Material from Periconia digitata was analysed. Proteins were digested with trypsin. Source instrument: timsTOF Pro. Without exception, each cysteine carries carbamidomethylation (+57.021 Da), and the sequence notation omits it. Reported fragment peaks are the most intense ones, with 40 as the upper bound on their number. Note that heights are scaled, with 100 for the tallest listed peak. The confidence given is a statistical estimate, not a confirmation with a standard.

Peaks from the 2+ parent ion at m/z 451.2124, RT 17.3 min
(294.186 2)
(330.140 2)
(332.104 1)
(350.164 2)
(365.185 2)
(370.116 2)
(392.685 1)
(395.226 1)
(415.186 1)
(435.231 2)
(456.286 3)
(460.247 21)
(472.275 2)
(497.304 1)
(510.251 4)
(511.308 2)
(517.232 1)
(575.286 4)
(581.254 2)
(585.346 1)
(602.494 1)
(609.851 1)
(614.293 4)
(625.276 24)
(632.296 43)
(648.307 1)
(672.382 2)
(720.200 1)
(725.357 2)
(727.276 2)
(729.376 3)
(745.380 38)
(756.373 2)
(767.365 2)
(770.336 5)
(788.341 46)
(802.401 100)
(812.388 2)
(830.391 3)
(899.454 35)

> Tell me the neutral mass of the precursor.
900.410 Da = 2 × (m/z − 1.00728).

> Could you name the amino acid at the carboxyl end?
Residue: lysine (K).

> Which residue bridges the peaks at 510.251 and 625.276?
Between the peaks lies a gap of 115.025, matching aspartate (D), for which the residue mass is 115.027.

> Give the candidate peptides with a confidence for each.
LYDDTFK
Reliability: 99%
Lower-ranked matches: n/a

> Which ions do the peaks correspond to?
internal DDT = 332.104; y(3) = 395.226; y(4) = 510.251; y(5) = 625.276; y(6)-H2O = 770.336; y(6) = 788.341